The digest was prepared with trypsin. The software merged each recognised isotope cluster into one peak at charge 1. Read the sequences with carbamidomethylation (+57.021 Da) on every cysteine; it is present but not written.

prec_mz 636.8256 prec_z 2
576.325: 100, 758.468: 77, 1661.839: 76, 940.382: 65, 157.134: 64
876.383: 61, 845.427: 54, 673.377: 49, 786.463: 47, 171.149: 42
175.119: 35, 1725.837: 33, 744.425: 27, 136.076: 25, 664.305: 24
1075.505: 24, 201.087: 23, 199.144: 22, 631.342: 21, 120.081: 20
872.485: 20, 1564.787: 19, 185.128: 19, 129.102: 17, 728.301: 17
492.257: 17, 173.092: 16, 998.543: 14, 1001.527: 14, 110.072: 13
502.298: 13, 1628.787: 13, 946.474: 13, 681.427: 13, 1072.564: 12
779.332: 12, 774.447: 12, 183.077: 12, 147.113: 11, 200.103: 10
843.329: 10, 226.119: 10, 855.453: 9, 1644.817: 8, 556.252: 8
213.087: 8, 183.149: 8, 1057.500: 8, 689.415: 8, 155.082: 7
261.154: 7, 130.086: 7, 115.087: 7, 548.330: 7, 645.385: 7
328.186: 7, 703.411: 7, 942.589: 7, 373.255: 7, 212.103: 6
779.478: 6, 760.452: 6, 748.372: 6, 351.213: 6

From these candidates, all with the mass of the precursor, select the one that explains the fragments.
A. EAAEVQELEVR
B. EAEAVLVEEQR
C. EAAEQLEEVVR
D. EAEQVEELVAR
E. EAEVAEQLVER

Choice C (EAAEQLEEVVR).

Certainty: 99%
Ion assignments:
175.119  y1
373.255  y3
502.298  y4
631.342  y5
744.425  y6
872.485  y7
1001.527  y8
1072.564  y9
201.087  b2
855.453  y7-NH3
492.257  y8-H2O 2+
183.077  b2-H2O
173.092  a2